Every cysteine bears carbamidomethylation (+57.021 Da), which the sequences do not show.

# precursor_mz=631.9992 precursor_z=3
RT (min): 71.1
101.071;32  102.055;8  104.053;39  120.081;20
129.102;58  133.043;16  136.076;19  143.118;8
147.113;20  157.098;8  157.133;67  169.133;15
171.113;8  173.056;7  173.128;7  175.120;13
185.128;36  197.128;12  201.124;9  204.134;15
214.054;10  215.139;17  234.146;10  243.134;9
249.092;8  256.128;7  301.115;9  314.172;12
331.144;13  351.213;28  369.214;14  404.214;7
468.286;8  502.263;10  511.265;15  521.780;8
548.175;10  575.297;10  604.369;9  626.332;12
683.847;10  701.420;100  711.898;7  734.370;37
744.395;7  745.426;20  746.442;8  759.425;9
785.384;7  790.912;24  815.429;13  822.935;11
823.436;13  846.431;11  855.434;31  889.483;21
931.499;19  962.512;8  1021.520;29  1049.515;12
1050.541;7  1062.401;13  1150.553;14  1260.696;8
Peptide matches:
#1 ALEITDSNYKEILAEGK 0.99
Chemical formula: C83H136N20O30; Mass error: +1.4 ppm; Intensity explained: 35%; Backbone bonds with an ion: 9 of 16; Order not shown by the fragments: A1-L2, S7-K10, E11-L13, A14-E15
Peak labels: 102.055 -> immonium E; 129.102 -> y1-H2O; 136.076 -> immonium Y; 147.113 -> y1; 157.133 -> a2; 185.128 -> b2; 204.134 -> y2; 314.172 -> b3; 404.214 -> y4; 626.332 -> y11++; 683.847 -> y12++; 734.370 -> y13++; 759.425 -> y7; 790.912 -> y14++; 846.431 -> y15-H2O++; 855.434 -> y15++

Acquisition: The proteins underwent trypsin digestion. Which instrument and fragmentation? Orbitrap Exploris 480 and HCD.